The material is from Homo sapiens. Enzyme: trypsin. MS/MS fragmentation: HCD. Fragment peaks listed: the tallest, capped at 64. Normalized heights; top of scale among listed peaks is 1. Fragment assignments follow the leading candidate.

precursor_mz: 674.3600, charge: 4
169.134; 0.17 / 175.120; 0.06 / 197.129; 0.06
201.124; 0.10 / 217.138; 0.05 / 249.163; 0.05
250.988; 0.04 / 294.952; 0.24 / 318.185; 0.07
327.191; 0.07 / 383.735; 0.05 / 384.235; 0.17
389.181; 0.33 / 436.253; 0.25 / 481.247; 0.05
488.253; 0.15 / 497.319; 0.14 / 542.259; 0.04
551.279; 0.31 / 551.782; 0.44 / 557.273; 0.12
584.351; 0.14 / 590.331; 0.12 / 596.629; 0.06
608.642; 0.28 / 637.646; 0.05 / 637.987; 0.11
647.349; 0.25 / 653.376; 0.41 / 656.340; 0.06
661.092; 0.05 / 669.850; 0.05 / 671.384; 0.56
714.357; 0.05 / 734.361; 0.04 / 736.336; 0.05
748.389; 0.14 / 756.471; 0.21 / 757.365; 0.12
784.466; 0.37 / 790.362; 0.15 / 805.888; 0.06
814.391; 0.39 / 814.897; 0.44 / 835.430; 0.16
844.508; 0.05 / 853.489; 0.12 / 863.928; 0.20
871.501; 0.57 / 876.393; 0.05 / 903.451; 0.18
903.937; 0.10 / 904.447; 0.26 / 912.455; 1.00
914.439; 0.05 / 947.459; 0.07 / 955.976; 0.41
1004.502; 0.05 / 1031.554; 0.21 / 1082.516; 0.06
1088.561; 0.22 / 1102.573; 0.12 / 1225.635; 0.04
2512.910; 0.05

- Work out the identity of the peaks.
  {"y18²⁺": 912.455, "b9": 871.501, "b7": 671.384, "y16²⁺ isotope": 814.897, "y19²⁺": 955.976, "b7-H2O": 653.376, "y16²⁺": 814.391, "b8": 784.466, "y18³⁺": 608.642, "y6": 647.349, "b9²⁺": 436.253, "y11": 1088.561, "y10": 1031.554, "a8": 756.471, "y17²⁺": 863.928, "y18-H2O²⁺": 903.451, "internal-PV-CO": 169.134, "b4": 384.235, "y8": 835.430, "y7": 748.389, "b6": 584.351, "b5": 497.319, "y15²⁺": 757.365, "b9-H2O": 853.489, "y5": 590.331, "y19³⁺ isotope": 637.987, "y18-NH3²⁺": 903.937, "internal-LS": 201.124, "b7-H2O²⁺": 327.191, "y19-NH3²⁺": 947.459, "y1": 175.120, "y16-NH3²⁺": 805.888, "internal-PV": 197.129, "b8-H2O²⁺": 383.735, "y19³⁺": 637.646, "b5²⁺": 249.163, "prec-H2O⁴⁺": 669.850, "y12": 1225.635}

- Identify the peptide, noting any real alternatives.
  #1 RAGVLSSLSPVNSSNHGPVSTGSLTNR (strong)

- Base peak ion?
  m/z 912.455 is y18²⁺: the last 18 residues (PVNSSNHGPVSTGSLTNR), charge 2+.

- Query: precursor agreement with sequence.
  m/z (calc) = 674.3534; error = +9.8 ppm.

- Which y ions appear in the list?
  y1, y5, y6, y7, y8, y10, y11, y12, y15, y16, y17, y18 and y19.